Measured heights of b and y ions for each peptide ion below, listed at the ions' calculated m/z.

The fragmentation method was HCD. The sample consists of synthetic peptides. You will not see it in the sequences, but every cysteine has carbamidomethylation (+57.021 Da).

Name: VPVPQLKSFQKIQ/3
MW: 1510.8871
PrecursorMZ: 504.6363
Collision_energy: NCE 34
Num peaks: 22
147.08 9 y1
197.13 64 b2
260.16 8 y2
296.20 5 b3
388.26 8 y3
393.25 1 b4
439.76 1 y7(2+)
496.30 2 y8(2+)
516.31 3 y4
521.31 2 b5
560.33 5 y9(2+)
608.86 100 y10(2+)
626.87 1 b11(2+)
634.39 2 b6
658.39 7 y11(2+)
663.38 3 y5
706.92 5 y12(2+)
750.41 5 y6
878.51 7 y7
991.59 7 y8
1119.65 1 y9
1216.70 9 y10

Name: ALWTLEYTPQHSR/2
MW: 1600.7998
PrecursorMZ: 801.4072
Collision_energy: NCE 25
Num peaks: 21
175.12 3 y1
185.13 3 b2
262.15 13 y2
371.21 17 b3
399.21 9 y3
472.26 32 b4
565.78 12 y9(2+)
585.34 11 b5
616.31 23 y10(2+)
624.32 96 y5
709.35 82 y11(2+)
714.38 22 b6
725.37 54 y6
765.89 4 y12(2+)
877.45 13 b7
888.43 86 y7
978.49 15 b8
1017.47 100 y8
1130.56 48 y9
1231.61 36 y10
1417.69 4 y11

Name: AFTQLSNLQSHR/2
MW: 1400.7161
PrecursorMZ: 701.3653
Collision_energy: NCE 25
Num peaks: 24
175.12 26 y1
219.11 22 b2
312.18 10 y2
320.16 12 b3
399.21 28 y3
448.22 12 b4
477.76 4 y8(2+)
527.27 24 y4
541.79 22 y9(2+)
561.30 16 b5
592.31 88 y10(2+)
640.35 12 y5
648.34 4 b6
665.85 14 y11(2+)
754.40 21 y6
762.38 3 b7
841.43 100 y7
875.46 7 b8
954.51 40 y8
1003.52 2 b9
1082.57 14 y9
1090.55 1 b10
1183.62 13 y10
1227.61 2 b11